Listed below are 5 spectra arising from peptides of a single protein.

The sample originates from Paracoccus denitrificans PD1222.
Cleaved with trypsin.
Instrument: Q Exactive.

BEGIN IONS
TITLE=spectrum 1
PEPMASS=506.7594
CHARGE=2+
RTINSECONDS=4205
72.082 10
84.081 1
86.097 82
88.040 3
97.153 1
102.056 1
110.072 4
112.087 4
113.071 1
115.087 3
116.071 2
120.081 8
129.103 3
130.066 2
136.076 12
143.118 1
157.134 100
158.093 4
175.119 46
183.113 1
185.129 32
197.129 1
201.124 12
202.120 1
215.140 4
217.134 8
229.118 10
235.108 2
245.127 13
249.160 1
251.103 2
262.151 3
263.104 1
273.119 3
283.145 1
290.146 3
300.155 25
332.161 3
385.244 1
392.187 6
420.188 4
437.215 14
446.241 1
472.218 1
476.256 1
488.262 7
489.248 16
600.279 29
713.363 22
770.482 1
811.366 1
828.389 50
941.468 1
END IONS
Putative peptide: ALDLYFDR [0.99]
Fragment annotation: 175.119 = y1+ +R | 290.146 = y2+ +D | 437.215 = y3+ +F | 600.279 = y4+ +Y | 713.363 = y5+ +L | 828.389 = y6+ +D | 941.468 = y7+ +L | 185.129 = b2+ +AL | 300.155 = b3+ +D | 158.093 = y1-NH3+ | 273.119 = y2-NH3+ | 420.188 = y3-NH3+ | 811.366 = y6-NH3+ | 157.134 = a2+ | 201.124 = internal LD-CO | 229.118 = internal LD | 235.108 = internal FD-CO | 263.104 = internal FD | 86.097 = imm. L/I | 88.040 = imm. D | 112.087 = imm. R-NH3 | 120.081 = imm. F | 136.076 = imm. Y

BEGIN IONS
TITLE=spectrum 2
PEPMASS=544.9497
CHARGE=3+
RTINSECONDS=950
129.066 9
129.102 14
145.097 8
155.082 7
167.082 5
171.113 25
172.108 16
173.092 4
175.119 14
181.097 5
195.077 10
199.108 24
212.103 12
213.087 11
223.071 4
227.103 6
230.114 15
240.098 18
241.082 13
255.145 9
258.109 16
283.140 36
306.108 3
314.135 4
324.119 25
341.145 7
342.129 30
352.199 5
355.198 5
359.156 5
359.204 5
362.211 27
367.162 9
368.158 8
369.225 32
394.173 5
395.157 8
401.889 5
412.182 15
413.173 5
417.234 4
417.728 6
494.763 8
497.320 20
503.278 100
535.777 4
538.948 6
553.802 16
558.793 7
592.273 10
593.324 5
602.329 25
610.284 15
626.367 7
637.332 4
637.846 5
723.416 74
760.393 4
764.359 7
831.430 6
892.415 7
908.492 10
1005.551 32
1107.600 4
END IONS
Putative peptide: QETAPTPGQPEKPPR [0.99]
Fragment annotation: 175.119 = y1+ +R | 369.225 = y3+ +PP | 497.320 = y4+ +K | 626.367 = y5+ +E | 723.416 = y6+ +P | 362.211 = y6++ | 908.492 = y8+ +GQ | 1005.551 = y9+ +P | 503.278 = y9++ | 553.802 = y10++ +T | 602.329 = y11++ +P | 637.846 = y12++ +A | 258.109 = b2+ +QE | 359.156 = b3+ +T | 255.145 = y2-NH3+ | 352.199 = y3-NH3+ | 417.234 = y7-H2O++ | 417.728 = y7-NH3++ | 494.763 = y9-NH3++ | 593.324 = y11-H2O++ | 240.098 = b2-H2O+ | 241.082 = b2-NH3+ | 341.145 = b3-H2O+ | 342.129 = b3-NH3+ | 412.182 = b4-H2O+ | 610.284 = b6-H2O+ | 764.359 = b8-H2O+ | 892.415 = b9-H2O+ | 230.114 = a2+ | 538.948 = p-H2O+++ | 145.097 = internal TA-CO | 155.082 = internal PG | 171.113 = internal PT-CO | 173.092 = internal TA | 181.097 = internal PT-H2O | 199.108 = internal PT | 227.103 = internal PE | 283.140 = internal PGQ | 355.198 = internal PEK | 637.332 = internal PGQPEK

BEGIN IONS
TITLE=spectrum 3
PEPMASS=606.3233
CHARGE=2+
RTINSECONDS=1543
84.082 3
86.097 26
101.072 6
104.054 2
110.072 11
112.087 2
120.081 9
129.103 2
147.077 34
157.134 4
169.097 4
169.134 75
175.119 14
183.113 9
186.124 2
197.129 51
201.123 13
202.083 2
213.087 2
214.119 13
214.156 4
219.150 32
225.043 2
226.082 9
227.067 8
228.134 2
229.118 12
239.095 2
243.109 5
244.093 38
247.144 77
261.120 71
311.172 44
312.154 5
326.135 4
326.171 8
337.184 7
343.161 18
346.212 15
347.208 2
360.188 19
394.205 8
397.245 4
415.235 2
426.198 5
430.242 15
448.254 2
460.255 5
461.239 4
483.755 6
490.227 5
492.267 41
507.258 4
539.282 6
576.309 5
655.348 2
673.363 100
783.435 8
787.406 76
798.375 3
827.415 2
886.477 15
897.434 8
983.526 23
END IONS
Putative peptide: LDPVNPQTTAR [0.99]
Fragment annotation: 175.119 = y1+ +R | 347.208 = y3+ +TA | 448.254 = y4+ +T | 576.309 = y5+ +Q | 673.363 = y6+ +P | 337.184 = y6++ | 787.406 = y7+ +N | 394.205 = y7++ | 886.477 = y8+ +V | 983.526 = y9+ +P | 492.267 = y9++ | 229.118 = b2+ +LD | 326.171 = b3+ +P | 539.282 = b5+ +VN | 430.242 = y4-H2O+ | 655.348 = y6-H2O+ | 483.755 = y9-NH3++ | 201.123 = a2+ | 311.172 = internal PVN | 312.154 = internal DPV | 426.198 = internal DPVN | 86.097 = imm. L/I | 101.072 = imm. Q | 112.087 = imm. R-NH3

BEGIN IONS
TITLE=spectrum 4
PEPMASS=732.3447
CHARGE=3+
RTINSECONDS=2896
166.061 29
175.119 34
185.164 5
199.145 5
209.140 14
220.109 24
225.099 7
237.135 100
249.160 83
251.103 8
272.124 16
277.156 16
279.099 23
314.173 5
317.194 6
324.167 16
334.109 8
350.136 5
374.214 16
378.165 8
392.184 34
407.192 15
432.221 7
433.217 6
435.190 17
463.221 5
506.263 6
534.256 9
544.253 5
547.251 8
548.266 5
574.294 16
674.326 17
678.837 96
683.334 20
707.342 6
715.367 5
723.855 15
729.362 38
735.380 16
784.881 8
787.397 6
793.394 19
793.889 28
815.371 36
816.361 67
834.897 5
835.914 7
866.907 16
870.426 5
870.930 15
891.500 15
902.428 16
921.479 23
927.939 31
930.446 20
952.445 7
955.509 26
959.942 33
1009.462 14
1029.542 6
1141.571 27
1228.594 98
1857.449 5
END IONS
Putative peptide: LYDAM(ox)QTPGPYRPDAEGAAR [0.99]
Fragment annotation: 175.119 = y1+ +R | 317.194 = y3+ +AA | 374.214 = y4+ +G | 574.294 = y6+ +AE | 678.837 = y13++ | 729.362 = y14++ +T | 793.394 = y15++ +Q | 866.907 = y16++ +M(ox) | 902.428 = y17++ +A | 959.942 = y18++ +D | 277.156 = b2+ +LY | 392.184 = b3+ +D | 463.221 = b4+ +A | 784.881 = y15-NH3++ | 870.426 = y17-CH4SO++ | 927.939 = y18-CH4SO++ | 249.160 = a2+ | 334.109 = internal DAM(ox) | 350.136 = internal YDA
Probably mixed in: GVDYVIPGNDDAAR/2 at m/z 731.35, with 272.124 = b3+ | 432.221 = y4+ | 435.190 = b4+ | 534.256 = b5+ | 547.251 = y5+ | 815.371 = y8+

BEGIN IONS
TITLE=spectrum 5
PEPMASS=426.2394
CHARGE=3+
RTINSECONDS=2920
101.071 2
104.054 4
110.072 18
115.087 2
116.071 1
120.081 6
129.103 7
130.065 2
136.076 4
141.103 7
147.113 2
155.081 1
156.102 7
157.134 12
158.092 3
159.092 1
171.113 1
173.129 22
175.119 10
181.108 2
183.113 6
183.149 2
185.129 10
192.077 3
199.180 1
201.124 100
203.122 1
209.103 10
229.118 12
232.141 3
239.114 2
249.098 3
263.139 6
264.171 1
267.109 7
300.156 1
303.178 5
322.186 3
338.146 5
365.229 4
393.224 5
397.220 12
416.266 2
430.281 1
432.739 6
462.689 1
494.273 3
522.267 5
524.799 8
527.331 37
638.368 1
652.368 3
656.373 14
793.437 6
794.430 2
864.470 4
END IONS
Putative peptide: DIALAHEPALAR [0.99]
Fragment annotation: 175.119 = y1+ +R | 430.281 = y4+ +ALA | 527.331 = y5+ +P | 264.171 = y5++ | 656.373 = y6+ +E | 793.437 = y7+ +H | 397.220 = y7++ | 864.470 = y8+ +A | 432.739 = y8++ | 524.799 = y10++ +AL | 229.118 = b2+ +DI | 300.156 = b3+ +A | 158.092 = y1-NH3+ | 638.368 = y6-H2O+ | 201.124 = a2+ | 157.134 = internal IA-CO | 181.108 = internal AH-CO | 185.129 = internal IA | 209.103 = internal AH | 239.114 = internal HE-CO | 249.098 = internal HE-H2O | 267.109 = internal HE | 322.186 = internal LAH | 338.146 = internal AHE | 393.224 = internal ALAH | 110.072 = imm. H

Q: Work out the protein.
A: Aminopeptidase N (Pden_4053, A1B9C5).

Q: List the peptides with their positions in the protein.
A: ALDLYFDR (392-399), QETAPTPGQPEKPPR (454-468), DIALAHEPALAR (625-636), LYDAMQTPGPYRPDAEGAAR (637-656), LDPVNPQTTAR (789-799).

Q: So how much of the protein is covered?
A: Out of 847 residues, 66; that is 8%.